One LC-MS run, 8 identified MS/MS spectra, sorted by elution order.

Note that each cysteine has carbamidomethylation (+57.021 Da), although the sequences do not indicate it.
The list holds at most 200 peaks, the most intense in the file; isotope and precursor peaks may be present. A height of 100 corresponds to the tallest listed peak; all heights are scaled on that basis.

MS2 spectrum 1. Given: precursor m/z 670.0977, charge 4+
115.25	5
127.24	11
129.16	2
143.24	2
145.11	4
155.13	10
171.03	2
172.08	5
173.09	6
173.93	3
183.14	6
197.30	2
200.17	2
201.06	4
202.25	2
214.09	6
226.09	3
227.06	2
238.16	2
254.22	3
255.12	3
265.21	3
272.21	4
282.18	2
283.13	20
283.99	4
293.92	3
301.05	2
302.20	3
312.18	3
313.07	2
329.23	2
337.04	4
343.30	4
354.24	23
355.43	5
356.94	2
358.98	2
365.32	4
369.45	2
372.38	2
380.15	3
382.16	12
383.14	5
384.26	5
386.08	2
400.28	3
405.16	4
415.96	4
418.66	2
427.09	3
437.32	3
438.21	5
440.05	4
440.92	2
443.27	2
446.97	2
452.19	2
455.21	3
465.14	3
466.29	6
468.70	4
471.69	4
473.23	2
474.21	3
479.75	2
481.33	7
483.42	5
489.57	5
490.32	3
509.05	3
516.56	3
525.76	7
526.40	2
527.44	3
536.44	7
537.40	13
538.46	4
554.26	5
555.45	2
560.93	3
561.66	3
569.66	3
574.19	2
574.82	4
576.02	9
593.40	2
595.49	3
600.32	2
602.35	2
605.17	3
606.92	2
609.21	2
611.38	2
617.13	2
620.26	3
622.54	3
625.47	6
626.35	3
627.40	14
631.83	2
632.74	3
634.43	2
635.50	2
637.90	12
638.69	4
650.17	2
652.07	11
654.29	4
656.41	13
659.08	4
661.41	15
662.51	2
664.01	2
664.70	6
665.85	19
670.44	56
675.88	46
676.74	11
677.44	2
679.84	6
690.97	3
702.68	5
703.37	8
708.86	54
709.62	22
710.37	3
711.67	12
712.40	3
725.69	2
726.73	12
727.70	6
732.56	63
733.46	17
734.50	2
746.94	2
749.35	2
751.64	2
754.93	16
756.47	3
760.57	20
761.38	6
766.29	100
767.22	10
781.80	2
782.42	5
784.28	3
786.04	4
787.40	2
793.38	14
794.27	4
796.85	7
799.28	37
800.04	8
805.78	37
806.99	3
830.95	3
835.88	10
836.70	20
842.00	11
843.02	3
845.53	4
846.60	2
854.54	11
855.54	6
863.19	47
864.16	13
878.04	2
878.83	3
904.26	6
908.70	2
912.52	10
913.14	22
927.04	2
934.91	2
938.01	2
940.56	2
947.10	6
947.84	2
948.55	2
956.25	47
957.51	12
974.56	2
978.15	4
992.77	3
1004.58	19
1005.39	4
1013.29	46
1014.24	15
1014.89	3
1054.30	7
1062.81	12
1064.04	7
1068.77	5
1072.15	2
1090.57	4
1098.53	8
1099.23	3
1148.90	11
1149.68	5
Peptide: GPQVTAVNSVDTSTAEAAPPRREAPR [firm]
Modifications: none; Precursor mass error: +1.4 ppm; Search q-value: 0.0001; Measured neutral mass: 2676.362 Da
Peak assignments: 272.21: y2, 343.30: y3, 711.67: y13^2, 754.93: y14^2, 805.78: y15^2, 863.19: y16^2, 576.02: y16^3, 912.52: y17^2, 956.25: y18^2, 637.90: y18^3, 1013.29: y19^2, 675.88: y19^3, 1062.81: y20^2, 708.86: y20^3, 732.56: y21^3, 1148.90: y22^2, 766.29: y22^3, 799.28: y23^3, 155.13: b2, 283.13: b3, 382.16: b4, 554.26: b6, 354.24: a4, 537.40: y15^3 or b6-17, 665.85: parent-18^4, 555.45: b6 13C

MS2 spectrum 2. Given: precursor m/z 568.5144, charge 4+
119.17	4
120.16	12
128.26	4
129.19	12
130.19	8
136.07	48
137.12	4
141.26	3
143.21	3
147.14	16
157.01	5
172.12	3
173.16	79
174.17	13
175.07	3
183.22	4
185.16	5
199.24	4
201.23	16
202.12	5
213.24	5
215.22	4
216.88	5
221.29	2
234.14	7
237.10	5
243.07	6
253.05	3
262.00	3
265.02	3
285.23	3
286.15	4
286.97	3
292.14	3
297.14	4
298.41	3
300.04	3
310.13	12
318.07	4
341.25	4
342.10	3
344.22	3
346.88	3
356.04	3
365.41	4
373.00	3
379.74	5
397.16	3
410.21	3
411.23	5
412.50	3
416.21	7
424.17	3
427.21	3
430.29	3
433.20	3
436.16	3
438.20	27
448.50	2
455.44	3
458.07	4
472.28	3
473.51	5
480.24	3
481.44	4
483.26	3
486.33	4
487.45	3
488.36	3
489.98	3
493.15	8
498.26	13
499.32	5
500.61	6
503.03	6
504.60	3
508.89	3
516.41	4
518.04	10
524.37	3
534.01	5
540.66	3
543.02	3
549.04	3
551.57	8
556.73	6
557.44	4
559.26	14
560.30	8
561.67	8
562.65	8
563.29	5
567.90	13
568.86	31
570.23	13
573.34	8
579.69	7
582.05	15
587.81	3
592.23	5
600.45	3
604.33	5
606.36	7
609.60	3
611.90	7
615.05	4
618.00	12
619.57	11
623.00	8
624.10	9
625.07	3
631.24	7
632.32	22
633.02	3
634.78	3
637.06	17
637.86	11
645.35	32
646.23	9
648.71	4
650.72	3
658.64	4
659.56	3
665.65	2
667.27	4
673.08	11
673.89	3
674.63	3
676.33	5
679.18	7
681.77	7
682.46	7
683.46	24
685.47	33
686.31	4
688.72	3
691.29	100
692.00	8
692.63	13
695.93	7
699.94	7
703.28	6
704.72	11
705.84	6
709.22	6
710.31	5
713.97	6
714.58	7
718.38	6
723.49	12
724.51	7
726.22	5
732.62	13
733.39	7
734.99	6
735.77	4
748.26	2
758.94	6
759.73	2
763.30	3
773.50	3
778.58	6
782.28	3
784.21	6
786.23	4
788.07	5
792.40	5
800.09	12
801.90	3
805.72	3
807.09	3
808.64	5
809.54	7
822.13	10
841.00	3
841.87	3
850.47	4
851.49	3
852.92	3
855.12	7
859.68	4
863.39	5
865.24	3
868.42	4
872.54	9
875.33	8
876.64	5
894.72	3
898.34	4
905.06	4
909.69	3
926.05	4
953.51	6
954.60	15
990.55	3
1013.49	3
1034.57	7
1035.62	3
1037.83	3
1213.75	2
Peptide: TVYGDHERFEQTYFSTYK [firm]
Modifications: none; Precursor mass error: +0.2 ppm; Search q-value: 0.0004; Protein's organism: Methylorubrum extorquens; Measured neutral mass: 2270.028 Da
Peak assignments: 147.14: y1, 310.13: y2, 411.23: y3, 498.26: y4, 645.35: y5, 800.09: y12^2, 954.60: y15^2, 691.29: y16^3, 201.23: b2, 732.62: b12^2, 129.19: y1-18, 723.49: b12-18^2, 173.16: a2, 618.00: b10^2 or y14^3, 120.16: imm F, 136.07: imm Y, 499.32: y4 13C, 646.23: y5 13C

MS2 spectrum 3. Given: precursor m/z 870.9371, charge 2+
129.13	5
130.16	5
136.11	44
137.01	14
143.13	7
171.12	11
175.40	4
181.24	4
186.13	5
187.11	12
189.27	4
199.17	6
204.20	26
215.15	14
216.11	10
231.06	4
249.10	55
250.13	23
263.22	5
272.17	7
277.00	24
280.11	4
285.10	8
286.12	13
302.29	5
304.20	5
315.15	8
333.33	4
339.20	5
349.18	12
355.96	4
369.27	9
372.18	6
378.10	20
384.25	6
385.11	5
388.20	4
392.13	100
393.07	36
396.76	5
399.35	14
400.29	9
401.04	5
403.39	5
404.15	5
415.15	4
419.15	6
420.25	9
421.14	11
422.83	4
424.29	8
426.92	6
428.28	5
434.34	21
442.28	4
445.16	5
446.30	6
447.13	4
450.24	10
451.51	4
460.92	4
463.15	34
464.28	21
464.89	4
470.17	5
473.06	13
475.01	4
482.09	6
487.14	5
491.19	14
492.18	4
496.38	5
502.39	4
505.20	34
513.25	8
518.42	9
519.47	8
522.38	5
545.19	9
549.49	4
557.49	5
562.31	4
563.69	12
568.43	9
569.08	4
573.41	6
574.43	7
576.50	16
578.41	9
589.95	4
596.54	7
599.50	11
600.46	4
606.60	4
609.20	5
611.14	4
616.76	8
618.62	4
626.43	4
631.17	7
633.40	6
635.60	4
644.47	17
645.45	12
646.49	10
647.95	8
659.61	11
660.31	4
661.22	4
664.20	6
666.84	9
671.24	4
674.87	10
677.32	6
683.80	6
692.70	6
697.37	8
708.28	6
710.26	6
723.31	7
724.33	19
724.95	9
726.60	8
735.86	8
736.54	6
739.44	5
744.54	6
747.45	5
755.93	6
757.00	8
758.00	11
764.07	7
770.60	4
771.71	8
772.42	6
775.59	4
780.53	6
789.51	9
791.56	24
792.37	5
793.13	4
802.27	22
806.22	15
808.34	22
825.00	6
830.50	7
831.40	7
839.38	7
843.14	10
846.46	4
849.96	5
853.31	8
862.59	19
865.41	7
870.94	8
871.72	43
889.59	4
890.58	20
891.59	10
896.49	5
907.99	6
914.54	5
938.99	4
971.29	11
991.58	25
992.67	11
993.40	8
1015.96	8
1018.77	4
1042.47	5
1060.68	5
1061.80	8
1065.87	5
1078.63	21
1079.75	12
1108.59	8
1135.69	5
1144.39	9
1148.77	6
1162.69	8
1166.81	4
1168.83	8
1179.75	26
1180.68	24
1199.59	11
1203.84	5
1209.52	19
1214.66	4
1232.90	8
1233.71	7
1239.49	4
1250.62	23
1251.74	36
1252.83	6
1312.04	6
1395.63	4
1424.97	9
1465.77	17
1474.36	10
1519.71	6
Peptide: LYDVATSTVNTAATEGK [firm]
Modifications: none; Precursor mass error: +1.1 ppm; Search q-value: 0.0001; Protein's organism: Methylorubrum extorquens; Measured neutral mass: 1739.860 Da
Peak assignments: 204.20: y2, 333.33: y3, 434.34: y4, 505.20: y5, 576.50: y6, 677.32: y7, 791.56: y8, 890.58: y9, 991.58: y10, 1078.63: y11, 1179.75: y12, 1250.62: y13, 277.00: b2, 392.13: b3, 491.19: b4, 562.31: b5, 187.11: y2-17, 1060.68: y11-18, 1519.71: b15-18, 249.10: a2, 136.11: imm Y, 393.07: b3 13C, 492.18: b4 13C, 792.37: y8 13C, 891.59: y9 13C, 992.67: y10 13C, 1079.75: y11 13C, 1180.68: y12 13C

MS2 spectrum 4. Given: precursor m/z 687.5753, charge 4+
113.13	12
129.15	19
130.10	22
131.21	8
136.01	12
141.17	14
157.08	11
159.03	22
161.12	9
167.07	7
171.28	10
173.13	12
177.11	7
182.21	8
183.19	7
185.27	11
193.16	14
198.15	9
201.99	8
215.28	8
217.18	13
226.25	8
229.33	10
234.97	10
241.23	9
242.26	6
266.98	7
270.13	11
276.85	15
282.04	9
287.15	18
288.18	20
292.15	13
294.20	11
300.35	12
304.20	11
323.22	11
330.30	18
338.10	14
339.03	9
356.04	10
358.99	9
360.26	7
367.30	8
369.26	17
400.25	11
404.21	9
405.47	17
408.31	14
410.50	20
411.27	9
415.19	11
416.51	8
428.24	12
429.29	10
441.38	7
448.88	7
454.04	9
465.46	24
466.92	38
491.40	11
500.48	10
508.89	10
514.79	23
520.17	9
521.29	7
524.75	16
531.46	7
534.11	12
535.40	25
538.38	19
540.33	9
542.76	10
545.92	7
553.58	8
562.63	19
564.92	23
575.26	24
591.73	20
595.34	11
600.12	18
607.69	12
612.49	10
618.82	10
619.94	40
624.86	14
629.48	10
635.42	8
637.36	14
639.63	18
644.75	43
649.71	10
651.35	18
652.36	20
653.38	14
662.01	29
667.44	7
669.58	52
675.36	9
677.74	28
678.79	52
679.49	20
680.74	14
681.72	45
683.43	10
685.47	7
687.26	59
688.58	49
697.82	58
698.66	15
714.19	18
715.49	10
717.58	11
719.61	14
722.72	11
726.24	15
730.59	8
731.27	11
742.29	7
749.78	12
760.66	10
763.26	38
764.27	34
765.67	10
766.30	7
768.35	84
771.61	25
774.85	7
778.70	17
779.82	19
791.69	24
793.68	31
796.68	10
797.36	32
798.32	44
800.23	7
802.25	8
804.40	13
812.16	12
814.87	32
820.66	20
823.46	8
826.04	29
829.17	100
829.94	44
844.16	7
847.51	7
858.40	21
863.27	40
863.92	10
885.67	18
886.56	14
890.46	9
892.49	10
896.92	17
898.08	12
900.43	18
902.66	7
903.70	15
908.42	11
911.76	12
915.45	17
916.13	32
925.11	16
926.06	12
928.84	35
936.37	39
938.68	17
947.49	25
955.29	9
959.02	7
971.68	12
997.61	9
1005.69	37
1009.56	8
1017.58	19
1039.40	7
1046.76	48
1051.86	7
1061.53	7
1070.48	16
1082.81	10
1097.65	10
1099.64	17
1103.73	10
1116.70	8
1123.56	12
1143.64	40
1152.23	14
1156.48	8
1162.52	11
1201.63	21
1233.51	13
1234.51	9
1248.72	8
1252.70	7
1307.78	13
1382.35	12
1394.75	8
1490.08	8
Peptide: ASQASPDGYTIMMGHMGTHGAAPALFK [firm]
Modifications: none; Precursor mass error: +2.0 ppm; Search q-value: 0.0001; Measured neutral mass: 2746.272 Da
Peak assignments: 294.20: y2, 575.26: y5, 717.58: y7, 669.58: y13^2, 1394.75: y14, 763.26: y15^2, 829.17: y16^2, 885.67: y17^2, 936.37: y18^2, 1017.58: y19^2, 678.79: y19^3, 1103.73: y21^2, 1152.23: y22^2, 768.35: y22^3, 797.36: y23^3, 159.03: b2, 287.15: b3, 714.19: b8, 697.82: y14^2 or y20^3, 136.01: imm Y

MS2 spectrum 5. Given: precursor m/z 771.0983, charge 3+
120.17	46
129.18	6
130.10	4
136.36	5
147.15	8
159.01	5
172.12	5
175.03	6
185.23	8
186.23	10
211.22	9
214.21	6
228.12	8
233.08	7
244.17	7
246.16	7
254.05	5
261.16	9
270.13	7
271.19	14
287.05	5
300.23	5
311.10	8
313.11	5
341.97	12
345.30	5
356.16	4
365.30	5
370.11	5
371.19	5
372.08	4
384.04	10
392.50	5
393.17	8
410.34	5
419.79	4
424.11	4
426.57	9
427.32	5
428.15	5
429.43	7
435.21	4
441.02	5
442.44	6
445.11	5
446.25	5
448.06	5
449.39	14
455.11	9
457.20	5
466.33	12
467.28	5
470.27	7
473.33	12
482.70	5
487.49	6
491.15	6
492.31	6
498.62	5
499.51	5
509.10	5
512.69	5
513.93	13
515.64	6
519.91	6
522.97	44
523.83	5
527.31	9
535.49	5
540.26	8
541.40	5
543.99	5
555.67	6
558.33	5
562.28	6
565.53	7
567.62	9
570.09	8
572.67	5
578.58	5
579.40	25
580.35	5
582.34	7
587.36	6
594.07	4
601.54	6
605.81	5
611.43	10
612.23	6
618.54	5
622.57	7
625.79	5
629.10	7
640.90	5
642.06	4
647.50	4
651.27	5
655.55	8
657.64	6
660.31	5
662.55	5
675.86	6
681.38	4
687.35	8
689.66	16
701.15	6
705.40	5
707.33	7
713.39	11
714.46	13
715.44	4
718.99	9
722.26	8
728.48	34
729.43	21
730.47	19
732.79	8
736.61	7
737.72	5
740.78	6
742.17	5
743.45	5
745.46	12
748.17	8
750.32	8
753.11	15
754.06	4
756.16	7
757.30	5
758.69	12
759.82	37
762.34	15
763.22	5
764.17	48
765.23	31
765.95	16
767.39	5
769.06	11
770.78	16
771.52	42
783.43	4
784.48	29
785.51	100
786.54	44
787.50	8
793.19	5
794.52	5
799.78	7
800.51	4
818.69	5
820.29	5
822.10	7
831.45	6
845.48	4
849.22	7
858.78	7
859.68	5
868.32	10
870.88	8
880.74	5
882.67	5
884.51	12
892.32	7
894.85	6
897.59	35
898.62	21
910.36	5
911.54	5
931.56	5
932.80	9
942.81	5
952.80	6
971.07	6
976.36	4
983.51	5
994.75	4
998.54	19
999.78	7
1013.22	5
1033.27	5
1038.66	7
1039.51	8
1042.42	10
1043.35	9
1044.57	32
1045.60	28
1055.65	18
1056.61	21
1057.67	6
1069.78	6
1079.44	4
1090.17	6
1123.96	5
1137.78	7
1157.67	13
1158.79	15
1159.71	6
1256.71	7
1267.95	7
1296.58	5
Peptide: LREAGADALFLVGNVGPSAQVVK [firm]
Modifications: none; Precursor mass error: +1.5 ppm; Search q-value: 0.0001; Measured neutral mass: 2310.273 Da
Peak assignments: 147.15: y1, 246.16: y2, 345.30: y3, 473.33: y4, 728.48: y7, 785.51: y8, 998.54: y10, 1055.65: y11, 470.27: b4, 527.31: b5, 713.39: b7, 784.48: b8, 897.59: b9, 449.39: b9^2, 1044.57: b10, 522.97: b10^2, 1157.67: b11, 579.40: b11^2, 1256.71: b12, 714.46: b14^2, 764.17: b15^2, 884.51: y9 or b18^2, 120.17: imm F, 786.54: y8 13C, 898.62: b9 13C

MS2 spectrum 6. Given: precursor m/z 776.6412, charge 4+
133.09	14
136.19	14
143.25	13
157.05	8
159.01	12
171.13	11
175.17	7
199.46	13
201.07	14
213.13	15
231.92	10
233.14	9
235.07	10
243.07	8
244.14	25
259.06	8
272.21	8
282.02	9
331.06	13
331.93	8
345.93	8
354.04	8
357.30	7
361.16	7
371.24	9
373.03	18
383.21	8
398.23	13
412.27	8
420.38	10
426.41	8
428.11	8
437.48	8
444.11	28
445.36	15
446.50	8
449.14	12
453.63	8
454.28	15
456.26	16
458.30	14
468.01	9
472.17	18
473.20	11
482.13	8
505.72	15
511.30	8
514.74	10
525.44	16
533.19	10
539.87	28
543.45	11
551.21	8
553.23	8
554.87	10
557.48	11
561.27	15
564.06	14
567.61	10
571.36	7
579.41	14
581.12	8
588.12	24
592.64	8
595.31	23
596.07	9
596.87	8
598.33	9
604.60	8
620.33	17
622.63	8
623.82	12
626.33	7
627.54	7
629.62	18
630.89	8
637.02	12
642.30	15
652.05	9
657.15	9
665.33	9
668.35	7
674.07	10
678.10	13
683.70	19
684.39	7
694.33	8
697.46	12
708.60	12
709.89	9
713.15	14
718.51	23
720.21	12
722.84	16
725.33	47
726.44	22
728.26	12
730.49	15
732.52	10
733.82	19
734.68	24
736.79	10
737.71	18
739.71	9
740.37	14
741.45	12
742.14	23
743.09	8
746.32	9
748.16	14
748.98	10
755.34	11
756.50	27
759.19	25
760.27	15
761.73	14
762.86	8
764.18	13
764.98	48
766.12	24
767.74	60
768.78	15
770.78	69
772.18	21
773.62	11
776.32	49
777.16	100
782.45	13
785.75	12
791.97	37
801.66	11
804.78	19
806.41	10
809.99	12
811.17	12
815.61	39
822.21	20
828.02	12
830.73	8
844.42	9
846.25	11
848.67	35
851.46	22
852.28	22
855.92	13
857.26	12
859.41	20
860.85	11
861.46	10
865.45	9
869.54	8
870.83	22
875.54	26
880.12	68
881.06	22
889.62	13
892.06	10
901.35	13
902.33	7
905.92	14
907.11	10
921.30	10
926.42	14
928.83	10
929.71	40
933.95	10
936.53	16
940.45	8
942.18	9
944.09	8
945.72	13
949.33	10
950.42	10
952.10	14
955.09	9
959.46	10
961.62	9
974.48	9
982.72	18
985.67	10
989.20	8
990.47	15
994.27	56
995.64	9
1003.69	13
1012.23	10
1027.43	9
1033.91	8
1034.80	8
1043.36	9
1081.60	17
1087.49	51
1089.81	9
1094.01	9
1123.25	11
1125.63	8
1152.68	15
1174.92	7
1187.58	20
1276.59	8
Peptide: ETCAVVAEAWEVGPHLNLGPGEIQTGGRR [firm]
Modifications: only the fixed ones; Precursor mass error: +1.7 ppm; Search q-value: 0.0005; Protein's organism: Methylorubrum extorquens; Measured neutral mass: 3102.536 Da
Peak assignments: 175.17: y1, 734.68: y14^2, 851.46: y16^2, 880.12: y17^2, 929.71: y18^2, 994.27: y19^2, 1087.49: y20^2, 725.33: y20^3, 791.97: y22^3, 815.61: y23^3, 848.67: y24^3, 561.27: b5, 875.54: b16^2, 989.20: b18^2, 444.11: b4-18, 772.18: parent-18^4, 159.01: imm W

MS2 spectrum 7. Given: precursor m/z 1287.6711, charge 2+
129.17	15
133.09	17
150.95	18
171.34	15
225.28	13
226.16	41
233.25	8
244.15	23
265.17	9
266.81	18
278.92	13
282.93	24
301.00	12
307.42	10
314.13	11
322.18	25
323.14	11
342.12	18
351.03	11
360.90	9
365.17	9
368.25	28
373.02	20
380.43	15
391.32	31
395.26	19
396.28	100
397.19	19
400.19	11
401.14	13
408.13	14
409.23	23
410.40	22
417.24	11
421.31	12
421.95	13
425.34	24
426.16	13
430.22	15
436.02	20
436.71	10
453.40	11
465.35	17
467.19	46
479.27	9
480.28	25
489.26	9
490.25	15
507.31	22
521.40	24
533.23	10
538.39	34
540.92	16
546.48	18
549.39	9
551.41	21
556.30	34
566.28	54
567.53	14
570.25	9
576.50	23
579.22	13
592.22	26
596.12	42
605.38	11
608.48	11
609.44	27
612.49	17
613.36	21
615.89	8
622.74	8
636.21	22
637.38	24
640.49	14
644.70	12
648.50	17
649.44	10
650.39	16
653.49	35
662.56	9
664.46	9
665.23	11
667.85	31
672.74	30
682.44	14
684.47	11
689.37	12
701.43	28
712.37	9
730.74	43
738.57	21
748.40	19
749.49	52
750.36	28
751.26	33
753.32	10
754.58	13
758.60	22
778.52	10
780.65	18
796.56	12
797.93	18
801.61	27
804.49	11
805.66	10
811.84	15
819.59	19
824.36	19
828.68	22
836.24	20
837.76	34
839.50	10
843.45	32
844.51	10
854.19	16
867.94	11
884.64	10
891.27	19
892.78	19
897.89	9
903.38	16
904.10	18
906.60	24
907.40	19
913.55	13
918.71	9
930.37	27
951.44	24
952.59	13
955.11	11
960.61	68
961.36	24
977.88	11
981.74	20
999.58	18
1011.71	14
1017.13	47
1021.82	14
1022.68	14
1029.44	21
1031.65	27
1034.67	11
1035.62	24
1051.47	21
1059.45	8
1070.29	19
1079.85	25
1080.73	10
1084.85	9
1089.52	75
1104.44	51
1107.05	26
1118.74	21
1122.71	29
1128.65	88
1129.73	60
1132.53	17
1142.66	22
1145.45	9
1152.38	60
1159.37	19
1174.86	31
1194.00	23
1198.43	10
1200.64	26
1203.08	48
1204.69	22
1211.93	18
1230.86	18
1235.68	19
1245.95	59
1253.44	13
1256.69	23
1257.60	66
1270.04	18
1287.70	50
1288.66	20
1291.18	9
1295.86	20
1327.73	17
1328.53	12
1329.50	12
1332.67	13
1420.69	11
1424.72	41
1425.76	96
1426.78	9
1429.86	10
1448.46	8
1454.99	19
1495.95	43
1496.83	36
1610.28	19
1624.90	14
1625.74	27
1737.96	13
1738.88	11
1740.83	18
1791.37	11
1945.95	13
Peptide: GLPQGIAEALEAPAGAPAPNPTAASFR [firm]
Modifications: none; Precursor mass error: +1.5 ppm; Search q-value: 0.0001; Protein's organism: Methylorubrum extorquens; Measured neutral mass: 2573.328 Da
Peak assignments: 322.18: y2, 409.23: y3, 480.28: y4, 551.41: y5, 749.49: y7, 960.61: y9, 1031.65: y10, 1128.65: y11, 1256.69: y13, 1327.73: y14, 1424.72: y15, 1495.95: y16, 1624.90: y17, 1737.96: y18, 1203.08: y25^2, 171.34: b2, 396.28: b4, 453.40: b5, 566.28: b6, 637.38: b7, 549.39: b6-17, 819.59: b9-18, 368.25: a4, 425.34: a5, 538.39: a6, 609.44: a7, 738.57: a8, 1122.71: a12, 748.40: b8-18 or y16^2, 397.19: b4 13C, 750.36: y7 13C, 1129.73: y11 13C, 1328.53: y14 13C, 1496.83: y16 13C, 1738.88: y18 13C

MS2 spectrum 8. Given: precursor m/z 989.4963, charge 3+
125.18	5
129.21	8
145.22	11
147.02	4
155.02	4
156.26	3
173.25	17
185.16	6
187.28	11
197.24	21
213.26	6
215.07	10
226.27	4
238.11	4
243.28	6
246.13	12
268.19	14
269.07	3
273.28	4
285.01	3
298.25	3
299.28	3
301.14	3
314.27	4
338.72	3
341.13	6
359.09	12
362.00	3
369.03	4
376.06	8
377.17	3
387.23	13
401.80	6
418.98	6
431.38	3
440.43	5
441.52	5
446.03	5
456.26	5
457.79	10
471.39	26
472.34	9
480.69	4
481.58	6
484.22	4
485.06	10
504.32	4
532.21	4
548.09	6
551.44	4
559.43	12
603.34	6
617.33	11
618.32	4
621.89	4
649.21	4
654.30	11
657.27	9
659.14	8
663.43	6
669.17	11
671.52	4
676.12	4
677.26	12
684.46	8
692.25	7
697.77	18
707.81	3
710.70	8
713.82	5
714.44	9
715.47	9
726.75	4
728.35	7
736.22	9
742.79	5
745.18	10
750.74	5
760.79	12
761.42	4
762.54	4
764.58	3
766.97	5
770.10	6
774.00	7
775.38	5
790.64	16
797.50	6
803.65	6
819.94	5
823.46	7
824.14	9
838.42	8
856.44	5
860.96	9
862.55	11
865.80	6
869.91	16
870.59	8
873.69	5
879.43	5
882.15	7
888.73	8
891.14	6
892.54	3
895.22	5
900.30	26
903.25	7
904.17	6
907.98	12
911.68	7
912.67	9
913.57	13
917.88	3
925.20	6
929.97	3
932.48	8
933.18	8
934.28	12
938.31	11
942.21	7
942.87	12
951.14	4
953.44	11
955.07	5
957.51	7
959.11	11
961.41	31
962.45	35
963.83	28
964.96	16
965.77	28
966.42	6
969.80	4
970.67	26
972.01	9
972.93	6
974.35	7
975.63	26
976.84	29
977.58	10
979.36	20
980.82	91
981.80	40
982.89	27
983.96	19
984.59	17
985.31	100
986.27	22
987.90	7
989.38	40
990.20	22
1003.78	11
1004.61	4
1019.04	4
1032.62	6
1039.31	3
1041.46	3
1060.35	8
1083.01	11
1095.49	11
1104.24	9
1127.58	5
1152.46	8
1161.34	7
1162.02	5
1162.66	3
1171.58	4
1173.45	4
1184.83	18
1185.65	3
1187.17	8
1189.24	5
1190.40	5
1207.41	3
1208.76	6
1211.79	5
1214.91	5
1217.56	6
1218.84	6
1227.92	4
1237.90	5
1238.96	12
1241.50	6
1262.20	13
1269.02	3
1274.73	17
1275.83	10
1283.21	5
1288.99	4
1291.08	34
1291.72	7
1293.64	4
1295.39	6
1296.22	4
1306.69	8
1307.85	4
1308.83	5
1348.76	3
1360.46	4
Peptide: ITATPDYGALSDCDLVIEAVFEDPKVK [firm]
Modifications: only the fixed ones; Precursor mass error: +1.4 ppm; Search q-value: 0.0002; Protein's organism: Methylorubrum extorquens; Measured neutral mass: 2965.467 Da
Peak assignments: 246.13: y2, 471.39: y4, 715.47: y6, 862.55: y7, 961.41: y8, 1032.62: y9, 1274.73: y11, 1184.83: y21^2, 1291.08: y23^2, 860.96: y23^3, 215.07: b2, 387.23: b4, 484.22: b5, 197.24: b2-18, 268.19: b3-18, 959.11: b18-18^2, 1003.78: b19^2 or b10, 472.34: y4 13C, 1275.83: y11 13C

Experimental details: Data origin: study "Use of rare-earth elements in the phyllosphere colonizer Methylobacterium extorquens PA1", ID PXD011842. Organism of origin: Methylorubrum extorquens PA1. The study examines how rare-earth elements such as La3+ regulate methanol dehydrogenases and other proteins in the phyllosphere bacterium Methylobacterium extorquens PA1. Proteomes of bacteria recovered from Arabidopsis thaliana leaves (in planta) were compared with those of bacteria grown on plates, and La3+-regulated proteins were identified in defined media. Recorded for this sample: strain: PA1; material: bacterial cells; setting: in planta (Arabidopsis thaliana phyllosphere). The digesting enzyme was trypsin. Mass spectrometer Orbitrap Fusion, fragmentation HCD. Fragment m/z values are accurate only to about 0.5.